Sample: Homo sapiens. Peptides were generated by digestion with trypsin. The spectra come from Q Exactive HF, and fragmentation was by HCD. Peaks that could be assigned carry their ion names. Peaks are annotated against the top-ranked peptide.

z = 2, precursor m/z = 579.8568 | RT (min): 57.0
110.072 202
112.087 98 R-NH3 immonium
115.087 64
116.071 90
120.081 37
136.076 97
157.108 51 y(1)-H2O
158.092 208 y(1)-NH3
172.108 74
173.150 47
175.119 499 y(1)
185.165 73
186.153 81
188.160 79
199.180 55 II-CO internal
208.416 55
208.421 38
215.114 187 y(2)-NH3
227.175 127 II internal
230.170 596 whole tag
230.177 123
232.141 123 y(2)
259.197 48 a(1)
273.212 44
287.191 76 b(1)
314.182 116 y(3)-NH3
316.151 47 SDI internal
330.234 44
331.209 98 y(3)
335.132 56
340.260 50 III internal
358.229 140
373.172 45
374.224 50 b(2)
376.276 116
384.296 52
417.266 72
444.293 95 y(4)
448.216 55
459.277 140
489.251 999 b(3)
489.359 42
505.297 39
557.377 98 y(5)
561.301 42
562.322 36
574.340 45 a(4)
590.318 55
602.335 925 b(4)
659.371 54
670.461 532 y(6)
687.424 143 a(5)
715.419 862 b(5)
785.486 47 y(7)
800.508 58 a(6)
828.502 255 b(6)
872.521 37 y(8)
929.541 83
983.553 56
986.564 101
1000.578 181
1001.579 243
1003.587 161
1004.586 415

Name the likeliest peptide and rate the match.
1. (tmt)-GSDIIIVGR, 99%

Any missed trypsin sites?
It has none.

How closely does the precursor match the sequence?
The error is +1.7 ppm relative to the theoretical m/z of 579.8558.

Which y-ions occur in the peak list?
y1, y2, y3, y4, y5, y6, y7 and y8.

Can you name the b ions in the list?
b1, b2, b3, b4, b5 and b6.